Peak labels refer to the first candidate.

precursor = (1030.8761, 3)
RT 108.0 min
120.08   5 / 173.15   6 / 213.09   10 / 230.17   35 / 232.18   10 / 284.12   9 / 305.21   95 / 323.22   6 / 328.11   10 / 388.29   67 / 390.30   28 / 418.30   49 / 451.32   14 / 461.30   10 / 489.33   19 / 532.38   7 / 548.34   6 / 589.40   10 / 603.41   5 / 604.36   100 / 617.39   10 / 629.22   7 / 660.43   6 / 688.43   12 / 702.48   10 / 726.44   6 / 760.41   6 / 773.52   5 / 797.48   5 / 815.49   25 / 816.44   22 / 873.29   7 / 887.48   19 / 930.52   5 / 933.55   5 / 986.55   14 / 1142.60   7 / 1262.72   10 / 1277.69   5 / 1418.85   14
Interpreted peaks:
120.08	F immonium
305.21	cleaved tag
390.30	a1
418.30	b1
451.32	y1
726.44	y3
797.48	y4
933.55	b6
1277.69	b9
Peptide matches:
* (+304.21)-LLSTVDQESPAQEDAEYLAFQK(+304.21) (confidence 0.90)
Modifications: a TMTpro tag on the N-terminus and a TMTpro tag on K22
Formula: C125[13C]14H218N28[15N]4O46
Share of listed intensity explained: 30%
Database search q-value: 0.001
From protein: Zinc finger CCCH-type with G patch domain-containing protein (Zgpat, Q8VDM1)
Protein positions: 62-83

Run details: Species: Mus musculus. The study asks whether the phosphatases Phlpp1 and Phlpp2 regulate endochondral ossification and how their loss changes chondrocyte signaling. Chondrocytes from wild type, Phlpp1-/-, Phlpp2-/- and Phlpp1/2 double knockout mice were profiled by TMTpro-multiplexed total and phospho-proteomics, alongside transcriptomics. Recorded for this sample: material: chondrocytes; extract: total protein (unenriched); fraction: 01. Proteolysis was carried out with trypsin. The data come from Orbitrap Fusion Lumos.